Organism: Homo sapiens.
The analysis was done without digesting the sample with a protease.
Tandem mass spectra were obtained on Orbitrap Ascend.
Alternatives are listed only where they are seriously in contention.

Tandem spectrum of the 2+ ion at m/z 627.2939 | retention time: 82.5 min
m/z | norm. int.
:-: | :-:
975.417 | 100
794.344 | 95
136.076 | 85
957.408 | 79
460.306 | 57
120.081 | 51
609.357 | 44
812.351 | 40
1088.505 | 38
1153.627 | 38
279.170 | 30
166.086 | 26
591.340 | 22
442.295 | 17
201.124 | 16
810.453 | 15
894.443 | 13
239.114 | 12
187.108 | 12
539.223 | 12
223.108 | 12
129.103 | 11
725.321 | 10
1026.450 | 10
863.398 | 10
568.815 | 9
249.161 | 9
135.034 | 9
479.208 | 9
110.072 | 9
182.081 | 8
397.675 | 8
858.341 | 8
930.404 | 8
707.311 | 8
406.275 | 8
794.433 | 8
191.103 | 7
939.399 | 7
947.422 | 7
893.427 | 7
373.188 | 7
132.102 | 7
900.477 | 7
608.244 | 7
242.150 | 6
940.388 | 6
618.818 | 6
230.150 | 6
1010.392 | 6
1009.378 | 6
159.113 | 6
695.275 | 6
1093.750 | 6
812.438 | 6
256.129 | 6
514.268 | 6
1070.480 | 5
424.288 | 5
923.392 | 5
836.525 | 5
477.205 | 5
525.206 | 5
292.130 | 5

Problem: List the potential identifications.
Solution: THNGESVSYLF
Est. probability: 0.99

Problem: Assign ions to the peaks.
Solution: imm(H) 110.072, imm(F) 120.081, imm(Y) 136.076, int(SV-CO) 159.113, y(1) 166.086, int(SV) 187.108, b(2) 239.114, y(2) 279.170, b(8)-H2O++ 397.675, b(9)-H2O++ 479.208, b(5) 539.223, b(6)-H2O 608.244, b(7)-H2O 707.311, b(7) 725.321, b(8)-H2O 794.344, b(8) 812.351, a(9) 947.422, b(9)-H2O 957.408, b(9) 975.417, b(10) 1088.505

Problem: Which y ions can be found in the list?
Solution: y1 and y2.

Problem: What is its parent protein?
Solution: Ribose-phosphate pyrophosphokinase 1 (PRPS1, P60891), residues 303 to 313 (shared; other genes: 2).

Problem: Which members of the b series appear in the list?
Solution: b2, b5, b7, b8, b9 and b10.